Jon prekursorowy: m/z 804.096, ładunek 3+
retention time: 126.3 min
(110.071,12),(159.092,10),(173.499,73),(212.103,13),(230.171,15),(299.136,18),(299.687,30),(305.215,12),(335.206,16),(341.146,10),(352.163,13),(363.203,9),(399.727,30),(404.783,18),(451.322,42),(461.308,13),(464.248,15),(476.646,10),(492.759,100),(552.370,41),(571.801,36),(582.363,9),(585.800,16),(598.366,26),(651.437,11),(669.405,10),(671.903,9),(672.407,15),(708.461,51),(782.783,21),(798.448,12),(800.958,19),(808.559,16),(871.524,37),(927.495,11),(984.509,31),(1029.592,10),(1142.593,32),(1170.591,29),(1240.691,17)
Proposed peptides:
1. (+304.21)-GVHAEEGWPNSAYGVTK(+304.21) | high
Mods: a TMTpro tag on the N-terminus and a TMTpro tag on K17 | Elemental formula: C96[13C]14H166N24[15N]4O32 | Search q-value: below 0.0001 | Protein: Carbonyl reductase [NADPH] 1 (Cbr1, P48758) | Protein positions: 182-198
Peak annotations:
y1: 451.322
y2: 552.370
y3: 651.437
y4: 708.461
y5: 871.524
y7: 1029.592
y9: 1240.691
b2: 461.308
b3: 598.366
b3++: 299.687
b4: 669.405
b4++: 335.206
b5: 798.448
b5++: 399.727
b6: 927.495
b6++: 464.248
b7: 984.509
b7++: 492.759
b8: 1170.591
b8++: 585.800
a8: 1142.593
int. PN: 212.103
int. PNS: 299.136
imm. H: 110.071
imm. W: 159.092
whole tag: 305.215

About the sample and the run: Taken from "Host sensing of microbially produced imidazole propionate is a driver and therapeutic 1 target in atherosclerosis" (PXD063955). Source organism: Mus musculus. Cells lysed in 2% SDS/TCEP buffer with protease and phosphatase inhibitors, boiled, clarified; protein digested and analysed by LC-MS/MS on an Orbitrap Fusion, likely isobaric-labelled multiplexes with peptide fractions. Digestion was done with trypsin. These are HCD spectra acquired on Orbitrap Fusion.